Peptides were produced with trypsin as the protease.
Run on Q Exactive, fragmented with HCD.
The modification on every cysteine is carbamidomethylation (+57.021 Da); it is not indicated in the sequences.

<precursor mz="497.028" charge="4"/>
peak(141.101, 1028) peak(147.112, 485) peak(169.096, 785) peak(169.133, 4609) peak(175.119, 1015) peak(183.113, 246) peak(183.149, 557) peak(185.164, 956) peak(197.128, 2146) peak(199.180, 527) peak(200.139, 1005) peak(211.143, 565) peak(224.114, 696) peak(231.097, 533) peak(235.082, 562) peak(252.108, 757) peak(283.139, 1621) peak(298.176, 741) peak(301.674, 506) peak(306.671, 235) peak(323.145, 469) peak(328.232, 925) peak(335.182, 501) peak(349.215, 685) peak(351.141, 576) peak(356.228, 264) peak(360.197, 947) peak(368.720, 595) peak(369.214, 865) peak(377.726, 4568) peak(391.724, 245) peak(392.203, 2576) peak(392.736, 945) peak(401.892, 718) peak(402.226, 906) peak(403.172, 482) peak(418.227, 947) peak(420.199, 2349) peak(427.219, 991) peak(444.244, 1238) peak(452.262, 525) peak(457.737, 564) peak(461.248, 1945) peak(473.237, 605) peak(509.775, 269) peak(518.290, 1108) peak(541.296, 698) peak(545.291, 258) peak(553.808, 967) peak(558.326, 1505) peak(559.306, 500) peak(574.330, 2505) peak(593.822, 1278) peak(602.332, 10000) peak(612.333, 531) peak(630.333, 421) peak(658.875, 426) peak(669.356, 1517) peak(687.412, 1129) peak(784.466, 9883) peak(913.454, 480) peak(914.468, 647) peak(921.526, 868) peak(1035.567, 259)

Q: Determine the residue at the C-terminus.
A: Arginine [R].

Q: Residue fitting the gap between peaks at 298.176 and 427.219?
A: The gap amounts to 129.043; the matching residue is glutamate (E) at residue mass 129.043.

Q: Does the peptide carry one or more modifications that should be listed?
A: Yes, the following: a diglycine remnant of ubiquitin on K5.

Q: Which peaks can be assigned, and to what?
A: 175.119 -> y1; 360.197 -> y3; 461.248 -> y4; 574.330 -> y5; 687.412 -> y6; 784.466 -> y7; 392.736 -> y7++; 921.526 -> y8; 1035.567 -> y9; 518.290 -> y9++; 553.808 -> y10++; 602.332 -> y11++; 401.892 -> y11+++; 658.875 -> y12++; 197.128 -> b2; 298.176 -> b3; 427.219 -> b4; 669.356 -> b5; 335.182 -> b5++; 391.724 -> b6++; 452.262 -> y8-H2O++; 509.775 -> y9-NH3++; 545.291 -> y10-NH3++; 593.822 -> y11-NH3++; 169.133 -> a2; 141.101 -> PA-CO internal; 169.096 -> PA internal; 183.149 -> LP-CO internal; 211.143 -> LP internal; 224.114 -> NH-CO internal; 231.097 -> TE internal; 252.108 -> NH internal; 283.139 -> PAN internal; 323.145 -> ANH internal; 328.232 -> K[GG]L-CO internal; 356.228 -> K[GG]L internal; 420.199 -> PANH internal; 473.237 -> TEK[GG] internal; 630.333 -> PANHPL internal; 402.226 -> y11+++ iso1

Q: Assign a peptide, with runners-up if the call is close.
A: PVTEK[GG]LPANHPLLTGQR (prob. 0.99)

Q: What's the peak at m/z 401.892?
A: mz=401.892; ion=y11+++; description=the last 11 residues (PANHPLLTGQR), charge 3+